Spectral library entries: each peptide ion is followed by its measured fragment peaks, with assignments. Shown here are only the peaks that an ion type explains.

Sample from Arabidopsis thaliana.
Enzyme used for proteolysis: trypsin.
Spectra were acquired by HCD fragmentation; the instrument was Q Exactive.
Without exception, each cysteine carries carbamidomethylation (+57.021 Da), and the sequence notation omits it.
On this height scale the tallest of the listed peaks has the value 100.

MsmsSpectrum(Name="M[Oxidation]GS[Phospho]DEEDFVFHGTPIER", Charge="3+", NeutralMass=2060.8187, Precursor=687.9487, mass=[175.12, 177.07, 205.06, 274.09, 285.14, 405.22, 478.75, 514.30, 528.29, 601.82, 615.34, 655.29, 659.33, 666.62, 672.37, 682.27, 714.85, 723.86, 788.37, 845.89, 880.40, 908.91, 956.49], h=[19, 9, 50, 11, 8, 33, 15, 27, 18, 27, 8, 100, 16, 44, 53, 29, 11, 23, 19, 26, 42, 23, 26], assignment=["y1", "a2", "b2", "b3-98", "internal-FH", "y7^2", "y8^2", "y4", "y9^2", "y10^2", "y5", "precursor-98^3", "y11^2", "precursor-64^3", "y6", "precursor-17^3", "y12-18^2", "y12^2", "y13^2", "y14^2", "y15-98^2", "y16-98^2", "y8"])
P(correct): 99%

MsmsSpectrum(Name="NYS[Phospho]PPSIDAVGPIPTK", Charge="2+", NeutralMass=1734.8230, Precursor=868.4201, mass=[167.08, 183.15, 185.09, 211.14, 228.14, 250.12, 278.11, 345.21, 347.14, 445.11, 612.37, 646.37, 680.88, 782.48, 819.43, 897.50, 1097.62, 1291.73], h=[15, 11, 9, 9, 11, 16, 12, 50, 34, 27, 25, 100, 93, 13, 64, 20, 21, 63], assignment=["internal-PS-18", "internal-PI-28", "internal-PS", "internal-PI", "internal-AVG", "a2", "b2", "y3", "b3-98", "b3", "y6", "y13^2", "y14-98^2", "y8", "precursor-98^2", "y9", "y11", "y13"])
P(correct): 99%